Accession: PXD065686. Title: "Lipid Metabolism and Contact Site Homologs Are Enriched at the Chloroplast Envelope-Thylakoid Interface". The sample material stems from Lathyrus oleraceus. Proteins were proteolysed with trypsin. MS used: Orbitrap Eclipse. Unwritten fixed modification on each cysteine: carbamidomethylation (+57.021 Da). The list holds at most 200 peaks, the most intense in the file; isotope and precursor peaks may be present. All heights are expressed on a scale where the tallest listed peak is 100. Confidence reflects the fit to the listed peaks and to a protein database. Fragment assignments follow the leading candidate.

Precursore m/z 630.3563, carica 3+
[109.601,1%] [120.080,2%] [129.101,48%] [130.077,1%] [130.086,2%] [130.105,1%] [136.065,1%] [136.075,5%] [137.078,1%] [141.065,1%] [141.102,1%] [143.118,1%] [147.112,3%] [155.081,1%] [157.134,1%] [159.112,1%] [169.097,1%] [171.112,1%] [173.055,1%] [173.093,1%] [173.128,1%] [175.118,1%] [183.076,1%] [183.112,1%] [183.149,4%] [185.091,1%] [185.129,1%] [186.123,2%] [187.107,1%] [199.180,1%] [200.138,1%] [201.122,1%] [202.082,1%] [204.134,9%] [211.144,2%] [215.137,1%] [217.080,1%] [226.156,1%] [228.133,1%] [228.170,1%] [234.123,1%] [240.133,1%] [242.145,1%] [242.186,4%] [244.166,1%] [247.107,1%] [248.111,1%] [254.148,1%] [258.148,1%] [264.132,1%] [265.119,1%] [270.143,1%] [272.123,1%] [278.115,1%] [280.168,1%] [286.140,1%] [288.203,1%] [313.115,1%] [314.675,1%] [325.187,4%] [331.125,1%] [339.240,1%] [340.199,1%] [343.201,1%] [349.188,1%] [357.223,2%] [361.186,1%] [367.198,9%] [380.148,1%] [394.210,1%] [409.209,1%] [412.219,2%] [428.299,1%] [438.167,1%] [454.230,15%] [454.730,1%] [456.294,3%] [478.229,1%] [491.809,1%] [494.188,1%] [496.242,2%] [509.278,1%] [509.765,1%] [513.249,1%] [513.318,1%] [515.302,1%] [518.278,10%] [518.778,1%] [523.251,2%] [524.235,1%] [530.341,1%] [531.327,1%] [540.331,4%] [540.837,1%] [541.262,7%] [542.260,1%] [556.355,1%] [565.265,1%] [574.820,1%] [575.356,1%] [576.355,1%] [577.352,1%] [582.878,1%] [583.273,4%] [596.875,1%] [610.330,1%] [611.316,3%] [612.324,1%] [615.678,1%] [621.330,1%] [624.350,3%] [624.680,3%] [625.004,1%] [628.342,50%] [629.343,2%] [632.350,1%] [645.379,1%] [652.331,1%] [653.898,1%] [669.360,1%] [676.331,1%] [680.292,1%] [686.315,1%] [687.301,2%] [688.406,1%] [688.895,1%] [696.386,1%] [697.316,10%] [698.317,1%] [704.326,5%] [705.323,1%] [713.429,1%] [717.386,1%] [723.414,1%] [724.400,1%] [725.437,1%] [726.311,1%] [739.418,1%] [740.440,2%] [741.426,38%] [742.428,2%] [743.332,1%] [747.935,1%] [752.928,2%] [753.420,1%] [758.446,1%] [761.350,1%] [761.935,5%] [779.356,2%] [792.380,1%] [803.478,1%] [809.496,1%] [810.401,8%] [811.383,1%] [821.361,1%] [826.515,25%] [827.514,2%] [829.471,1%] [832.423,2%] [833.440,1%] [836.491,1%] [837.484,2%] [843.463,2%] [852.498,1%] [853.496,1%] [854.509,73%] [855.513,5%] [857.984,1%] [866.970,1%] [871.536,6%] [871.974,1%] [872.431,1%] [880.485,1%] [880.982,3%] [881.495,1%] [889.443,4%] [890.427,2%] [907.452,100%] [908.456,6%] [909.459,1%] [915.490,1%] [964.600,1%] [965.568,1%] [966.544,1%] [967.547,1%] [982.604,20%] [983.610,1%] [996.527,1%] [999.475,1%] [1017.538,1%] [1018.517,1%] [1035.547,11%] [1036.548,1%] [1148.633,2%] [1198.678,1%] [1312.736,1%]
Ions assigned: 147.112 (y1), 204.134 (y2), 367.198 (y3), 496.242 (y4), 583.273 (y5), 697.316 (y6), 810.401 (y7), 907.452 (y8), 454.230 (y8++), 1035.547 (y9), 518.278 (y9++), 1148.633 (y10), 574.820 (y10++), 717.386 (y13++), 866.970 (y16++), 357.223 (b3), 456.294 (b4), 513.318 (b5), 628.342 (b6), 314.675 (b6++), 741.426 (b7), 854.509 (b8), 982.604 (b9), 491.809 (b9++), 540.331 (b10++), 596.875 (b11++), 653.898 (b12++), 761.935 (b14++), 843.463 (b15++), 871.974 (b16++), 129.101 (y1-H2O), 130.086 (y1-NH3), 186.123 (y2-H2O), 187.107 (y2-NH3), 349.188 (y3-H2O), 478.229 (y4-H2O), 565.265 (y5-H2O), 680.292 (y6-NH3), 889.443 (y8-H2O), 890.427 (y8-NH3), 1017.538 (y9-H2O), 1018.517 (y9-NH3), 509.278 (y9-H2O++), 509.765 (y9-NH3++), 340.199 (b3-NH3), 610.330 (b6-H2O), 611.316 (b6-NH3), 723.414 (b7-H2O), 724.400 (b7-NH3), 837.484 (b8-NH3), 964.600 (b9-H2O), 531.327 (b10-H2O++), 645.379 (b12-NH3++), 688.406 (b13-H2O++), 688.895 (b13-NH3++), 752.928 (b14-H2O++), 428.299 (a4), 713.429 (a7), 826.515 (a8), 624.350 (parent-H2O+++), 173.055 (int. GD), 173.128 (int. TV-CO), 183.112 (int. TV-H2O), 183.149 (int. PL-CO), 200.138 (int. LN-CO), 201.122 (int. TV), 202.082 (int. NS), 211.144 (int. PL), 217.080 (int. SE), 226.156 (int. KP), 228.133 (int. LN), 242.186 (int. LK), 272.123 (int. VGD), 286.140 (int. GDL), 313.115 (int. NSE-H2O), 325.187 (int. PLN), 331.125 (int. NSE), 339.240 (int. LKP), 380.148 (int. SEY), 412.219 (int. PLNS), 494.188 (int. NSEY), 541.262 (int. PLNSE), 704.326 (int. PLNSEY), 136.075 (imm. Y), 130.105 (y1-H2O 13C), 137.078 (imm. Y 13C), 454.730 (y8++ 13C), 518.778 (y9++ 13C), 540.837 (b10++ 13C), 612.324 (b6-NH3 13C), 624.680 (parent-H2O+++ 13C), 629.343 (b6 13C), 698.317 (y6 13C), 705.323 (int. PLNSEY 13C), 742.428 (b7 13C), 827.514 (a8 13C), 855.513 (b8 13C), 908.456 (y8 13C), 909.459 (y8 13C2), 983.610 (b9 13C), 1036.548 (y9 13C)
ID: RTVVGDLLKPLNSEYGK 99%
Modified residues: none
Calculated monoisotopic mass: 1888.0418 Da
Explained intensity: 89%
Cleavages seen: 15 of 16
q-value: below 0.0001
Protein: Photosystem II reaction center protein H (psbH, D5MAL9)
Protein positions: 16-32
Protein's organism: Pisum sativum
Neutral mass: 1888.047 Da
Residues the ladder does not order: T2-V3